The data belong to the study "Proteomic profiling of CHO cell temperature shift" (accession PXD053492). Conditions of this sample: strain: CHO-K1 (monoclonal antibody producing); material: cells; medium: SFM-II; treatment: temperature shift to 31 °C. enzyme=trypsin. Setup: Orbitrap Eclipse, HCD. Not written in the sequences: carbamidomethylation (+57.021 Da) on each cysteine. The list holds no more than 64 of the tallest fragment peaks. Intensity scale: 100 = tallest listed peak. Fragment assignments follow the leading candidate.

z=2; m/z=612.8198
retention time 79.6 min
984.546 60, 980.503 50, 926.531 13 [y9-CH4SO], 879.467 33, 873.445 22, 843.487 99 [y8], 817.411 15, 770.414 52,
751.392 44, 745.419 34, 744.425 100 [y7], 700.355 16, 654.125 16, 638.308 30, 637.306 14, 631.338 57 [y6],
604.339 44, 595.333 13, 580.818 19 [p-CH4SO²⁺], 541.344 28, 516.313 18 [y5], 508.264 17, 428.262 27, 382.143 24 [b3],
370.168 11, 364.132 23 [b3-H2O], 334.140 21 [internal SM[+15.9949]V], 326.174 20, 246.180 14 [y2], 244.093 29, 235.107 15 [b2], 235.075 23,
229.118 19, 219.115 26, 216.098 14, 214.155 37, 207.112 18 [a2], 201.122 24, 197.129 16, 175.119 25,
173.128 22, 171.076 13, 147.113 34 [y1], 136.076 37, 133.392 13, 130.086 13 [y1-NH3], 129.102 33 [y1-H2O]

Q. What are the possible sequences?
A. {"FSM[+15.9949]VIDNGVVK": "90%"}

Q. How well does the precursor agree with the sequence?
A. Using the theoretical m/z of 612.8183, one obtains an error of +2.5 ppm.

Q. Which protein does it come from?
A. Peroxiredoxin-5 (Prdx5, G3I887), residues 180 to 190.

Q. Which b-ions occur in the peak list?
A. b2 and b3.

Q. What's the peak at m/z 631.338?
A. m/z 631.338 is identified as y6, representing the last 6 residues (DNGVVK), charge 1+.